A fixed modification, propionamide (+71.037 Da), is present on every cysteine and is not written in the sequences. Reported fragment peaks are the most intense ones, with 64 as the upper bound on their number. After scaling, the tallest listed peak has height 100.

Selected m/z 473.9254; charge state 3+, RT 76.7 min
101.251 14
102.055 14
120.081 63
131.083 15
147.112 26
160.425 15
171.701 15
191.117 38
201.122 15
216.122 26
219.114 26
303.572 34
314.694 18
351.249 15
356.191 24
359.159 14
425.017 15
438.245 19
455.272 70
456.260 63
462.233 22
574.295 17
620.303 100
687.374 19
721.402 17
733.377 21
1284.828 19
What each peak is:
120.081 imm. F
191.117 a_2
201.122 int. LS
219.114 b_2
356.191 int. LQN
359.159 int. ASQ[Deamidated]A
462.233 y_4
574.295 b_5
620.303 y_6
687.374 b_6
733.377 y_7
Interpretation: AFLQNLLSASQ[Deamidated]AR
P(correct): 0.80

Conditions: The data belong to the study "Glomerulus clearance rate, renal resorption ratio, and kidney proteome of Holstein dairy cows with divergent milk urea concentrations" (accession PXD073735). Source organism: Bos taurus. Sample details: strain: German Holstein; material: kidney cortex and medulla; medium: total mixed ration, 15% crude protein. The proteins were cleaved with trypsin. Acquired on Q Exactive HF.